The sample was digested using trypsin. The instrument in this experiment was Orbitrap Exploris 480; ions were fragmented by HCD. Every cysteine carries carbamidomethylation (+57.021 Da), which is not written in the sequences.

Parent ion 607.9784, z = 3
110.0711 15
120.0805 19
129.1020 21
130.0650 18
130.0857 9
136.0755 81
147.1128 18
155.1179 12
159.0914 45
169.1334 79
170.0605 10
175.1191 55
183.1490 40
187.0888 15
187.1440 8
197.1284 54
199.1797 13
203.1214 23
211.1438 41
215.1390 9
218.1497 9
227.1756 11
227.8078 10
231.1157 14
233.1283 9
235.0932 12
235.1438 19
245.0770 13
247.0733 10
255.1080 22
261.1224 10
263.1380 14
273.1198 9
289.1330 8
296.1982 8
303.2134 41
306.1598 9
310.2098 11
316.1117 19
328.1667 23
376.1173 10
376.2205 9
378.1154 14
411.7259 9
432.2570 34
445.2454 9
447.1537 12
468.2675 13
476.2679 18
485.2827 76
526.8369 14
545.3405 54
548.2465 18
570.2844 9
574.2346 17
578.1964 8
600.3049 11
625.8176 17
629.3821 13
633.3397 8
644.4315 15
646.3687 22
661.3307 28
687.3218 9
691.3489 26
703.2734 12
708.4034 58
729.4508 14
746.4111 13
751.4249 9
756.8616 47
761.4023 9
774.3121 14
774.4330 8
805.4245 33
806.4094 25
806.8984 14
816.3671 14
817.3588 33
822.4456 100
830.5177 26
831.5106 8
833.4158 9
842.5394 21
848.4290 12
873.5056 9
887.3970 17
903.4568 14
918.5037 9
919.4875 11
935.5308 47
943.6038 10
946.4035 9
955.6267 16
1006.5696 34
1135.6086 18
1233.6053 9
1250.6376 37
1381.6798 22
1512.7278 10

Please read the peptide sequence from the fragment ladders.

Charge 3+ and m/z 607.9784 put the neutral mass of the precursor at 1820.913 Da.

Series: y; read from: C-terminus; start: water plus a proton (19.018):
y1 175.1191: +156.1013 = R
y2 303.2134: +128.0943 = K
y3 432.2570: +129.0436 = E
y4 545.3405: +113.0835 = L/I
y5 708.4034: +163.0629 = Y
y6 822.4456: +114.0422 = N
y7 935.5308: +113.0852 = L/I
y8 1006.5696: +71.0388 = A
y9 1135.6086: +129.0390 = E
y10 1250.6376: +115.0290 = D
y11 1381.6798: +131.0422 = M
y12 1512.7278: +131.0480 = M
What remains between the final y ion and the whole peptide (MH+)? 309.19 = a gap (residues unknown)

With a proton (1.007) as the starting point, the b ladder from the N-terminus reads:
b2 211.1438: +210.1365 = possibly L/I + P
b3 310.2098: +99.0660 = V
b? 687.3218: +377.1120 = a gap (residues unknown)
b? 816.3671: +129.0453 = E
b? 887.3970: +71.0299 = A

These steps get as far as [gap 210.1365]VMMDEALNYLEKR, leaving the gaps open. Mass does not tell L from I, so L stands for either.

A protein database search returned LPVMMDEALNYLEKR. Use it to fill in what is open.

LP accounts for the 210.1365 gap (calc. 210.137).
The peptide's calculated mass is 1820.916 Da.

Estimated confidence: near certain, 99%
Peaks accounted for:
y1: 175.1191
y2: 303.2134
y3: 432.2570
y4: 545.3405
y5: 708.4034
y6: 822.4456
y6^2: 411.7259
y7: 935.5308
y7^2: 468.2675
y8: 1006.5696
y9: 1135.6086
y10: 1250.6376
y10^2: 625.8176
y11: 1381.6798
y11^2: 691.3489
y12: 1512.7278
y12^2: 756.8616
y14^3: 570.2844
b2: 211.1438
b3: 310.2098
b6: 687.3218
b7: 816.3671
b8: 887.3970
y6-NH3: 805.4245
y7-NH3: 918.5037
y10-NH3: 1233.6053
a2: 183.1490
int. PV-CO: 169.1334
int. PV: 197.1284
int. VM-CO: 203.1214
int. VM: 231.1157
int. DE: 245.0770
int. MD: 247.0733
int. DEA: 316.1117
int. PVM: 328.1667
int. MDE: 376.1173
int. MMD: 378.1154
int. MDEA: 447.1537
int. PVMMD: 574.2346
immonium Y: 136.0755